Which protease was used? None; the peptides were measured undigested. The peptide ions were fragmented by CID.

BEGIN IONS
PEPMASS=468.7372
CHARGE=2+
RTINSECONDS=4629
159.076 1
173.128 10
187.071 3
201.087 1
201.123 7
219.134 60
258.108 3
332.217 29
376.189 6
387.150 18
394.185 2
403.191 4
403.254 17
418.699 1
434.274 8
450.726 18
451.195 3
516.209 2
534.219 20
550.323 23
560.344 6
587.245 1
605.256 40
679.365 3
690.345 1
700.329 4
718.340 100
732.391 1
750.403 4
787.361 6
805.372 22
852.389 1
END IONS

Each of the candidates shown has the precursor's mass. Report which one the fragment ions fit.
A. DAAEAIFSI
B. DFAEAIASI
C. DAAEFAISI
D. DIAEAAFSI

DAAEFAISI (C).

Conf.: 0.99
Labelled peaks:
a2	159.076
b2	187.071
internal AE	201.087
y2-H2O	201.123
y2	219.134
b3	258.108
y3	332.217
b4	387.150
y4	403.254
b5-H2O	516.209
b5	534.219
y5	550.323
b6-H2O	587.245
b6	605.256
y6	679.365
a7	690.345
b7-H2O	700.329
b7	718.340
y7-H2O	732.391
y7	750.403
b8-H2O	787.361
b8	805.372